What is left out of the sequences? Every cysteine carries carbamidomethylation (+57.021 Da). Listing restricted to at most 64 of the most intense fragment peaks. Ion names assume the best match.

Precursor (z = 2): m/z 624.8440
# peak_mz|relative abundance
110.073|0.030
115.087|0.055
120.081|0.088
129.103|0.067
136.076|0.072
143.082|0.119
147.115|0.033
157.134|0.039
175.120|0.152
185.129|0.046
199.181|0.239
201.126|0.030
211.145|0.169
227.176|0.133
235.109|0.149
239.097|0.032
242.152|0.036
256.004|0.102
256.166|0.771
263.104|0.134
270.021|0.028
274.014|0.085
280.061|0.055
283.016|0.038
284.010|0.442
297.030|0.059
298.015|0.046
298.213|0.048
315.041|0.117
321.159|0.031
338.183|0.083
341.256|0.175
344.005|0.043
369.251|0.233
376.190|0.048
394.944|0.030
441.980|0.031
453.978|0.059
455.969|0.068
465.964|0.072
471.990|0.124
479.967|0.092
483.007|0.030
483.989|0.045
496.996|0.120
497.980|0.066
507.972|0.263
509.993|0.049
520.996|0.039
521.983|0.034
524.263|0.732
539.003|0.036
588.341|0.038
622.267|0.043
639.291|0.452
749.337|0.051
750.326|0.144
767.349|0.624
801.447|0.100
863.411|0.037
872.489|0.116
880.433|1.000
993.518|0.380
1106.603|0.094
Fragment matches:
175.120 → y1 +R
338.183 → y2 +Y
524.263 → y3 +W
639.291 → y4 +N(+0.98)
767.349 → y5 +Q
880.433 → y6 +I
993.518 → y7 +I
1106.603 → y8 +L
143.082 → b2 +AA
256.166 → b3 +L
369.251 → b4 +I
321.159 → y2-NH3
622.267 → y4-NH3
750.326 → y5-NH3
863.411 → y6-NH3
115.087 → a2
341.256 → a4
157.134 → internal AL-CO
185.129 → internal AL
199.181 → internal LI-CO
227.176 → internal LI
242.152 → internal IQ
298.213 → internal ALI
136.076 → immonium Y
Potential peptides: {"AALIIQN(+0.98)WYR": "almost certain"}
Mods: deamidation on N7
Elemental formula: C59H89N15O15
Mass error: +5.8 ppm
Bond coverage: 8 of 9
Protein: Serine/threonine-protein phosphatase with EF-hands 1 (PPEF1, O14829)
Position in protein: 19-28
Taxon: Homo sapiens

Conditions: The sample was taken from Homo sapiens. Digestion was done with trypsin. Spectra were acquired by HCD fragmentation.